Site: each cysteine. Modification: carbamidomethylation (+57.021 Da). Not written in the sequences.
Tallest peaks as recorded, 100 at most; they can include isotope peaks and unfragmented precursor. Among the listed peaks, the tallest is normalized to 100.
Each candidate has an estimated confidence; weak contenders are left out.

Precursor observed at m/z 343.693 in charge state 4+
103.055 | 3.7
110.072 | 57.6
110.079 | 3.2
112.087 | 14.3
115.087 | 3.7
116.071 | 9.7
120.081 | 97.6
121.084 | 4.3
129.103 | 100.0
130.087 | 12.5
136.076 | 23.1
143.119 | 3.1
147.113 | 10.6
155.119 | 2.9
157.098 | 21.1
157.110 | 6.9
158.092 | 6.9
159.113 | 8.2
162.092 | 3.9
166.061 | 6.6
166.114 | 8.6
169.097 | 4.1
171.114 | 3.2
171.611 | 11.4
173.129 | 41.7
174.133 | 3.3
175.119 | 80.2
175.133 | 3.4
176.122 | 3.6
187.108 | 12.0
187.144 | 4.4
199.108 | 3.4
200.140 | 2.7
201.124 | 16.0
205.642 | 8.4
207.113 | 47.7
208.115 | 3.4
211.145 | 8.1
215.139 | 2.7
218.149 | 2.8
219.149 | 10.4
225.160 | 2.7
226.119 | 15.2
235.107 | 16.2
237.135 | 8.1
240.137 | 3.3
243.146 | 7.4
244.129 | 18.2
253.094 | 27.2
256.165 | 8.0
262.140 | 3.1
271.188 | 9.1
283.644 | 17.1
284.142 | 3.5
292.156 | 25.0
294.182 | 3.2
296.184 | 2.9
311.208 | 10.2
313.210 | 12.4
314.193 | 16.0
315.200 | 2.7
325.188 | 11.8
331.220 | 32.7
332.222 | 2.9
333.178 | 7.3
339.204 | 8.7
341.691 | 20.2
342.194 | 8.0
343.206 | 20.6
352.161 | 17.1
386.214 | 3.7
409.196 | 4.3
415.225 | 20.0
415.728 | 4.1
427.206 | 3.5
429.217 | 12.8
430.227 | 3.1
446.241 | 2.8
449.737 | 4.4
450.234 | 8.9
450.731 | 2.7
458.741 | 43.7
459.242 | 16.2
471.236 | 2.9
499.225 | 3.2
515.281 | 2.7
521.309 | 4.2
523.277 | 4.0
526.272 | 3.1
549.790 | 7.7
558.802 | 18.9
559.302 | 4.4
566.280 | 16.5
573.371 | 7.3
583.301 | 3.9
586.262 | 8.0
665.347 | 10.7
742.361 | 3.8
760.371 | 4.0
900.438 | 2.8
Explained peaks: imm H = 110.072, imm R-NH3 = 112.087, imm F = 120.081, imm F M+1 = 121.084, a2 = 129.103, b2 = 157.098, y1-H2O = 157.110, y1-NH3 = 158.092, int. VS-CO = 159.113, y2++ = 166.114, int. VS-H2O = 169.097, int. SI-CO = 173.129, int. SI-CO M+1 = 174.133, y1 = 175.119, y1 M+1 = 176.122, int. VS = 187.108, int. SI = 201.124, int. SF-CO = 207.113, int. SF-CO M+1 = 208.115, int. GVS-H2O = 226.119, int. SF = 235.107, int. VH = 237.135, int. GVS = 244.129, int. HD = 253.094, b3 = 256.165, y4-NH3++ = 283.644, y4++ = 292.156, y2-H2O = 313.210, y2-NH3 = 314.193, b4-H2O = 325.188, y2 = 331.220, y2 M+1 = 332.222, y5-NH3++ = 333.178, y5++ = 341.691, y5++ M+1 = 342.194, int. VHD = 352.161, int. HDR = 409.196, y6++ = 415.225, y6++ M+1 = 415.728, y3-NH3 = 429.217, y3 = 446.241, y7-H2O++ = 449.737, y7-NH3++ = 450.234, y7++ = 458.741, y7++ M+1 = 459.242, int. SFVH = 471.236, y8++ = 515.281, y9-H2O++ = 549.790, y9++ = 558.802, y9++ M+1 = 559.302, y4-NH3 = 566.280, y4 = 583.301, y5-NH3 = 665.347
Top candidate: VGVSISFVHDRR
Probability: 99%
Alternative assignments: nothing close
Explained intensity: 78%
Backbone bonds with an ion: 10 of 11
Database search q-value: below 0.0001
Taxon: Neurospora crassa
Observed mass: 1370.743 Da
Residues the ladder does not order: V1-G2

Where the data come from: Source organism: Neurospora crassa. Experimental condition: strain: FGSC 2489; genotype: wild type; medium: Vogel's salts, pre-grown on 2% sucrose; treatment: D-galacturonic acid + L-rhamnose; dose: 1 mM each; time: 2 minute. The digesting enzyme was trypsin. Instrument of acquisition: Q Exactive.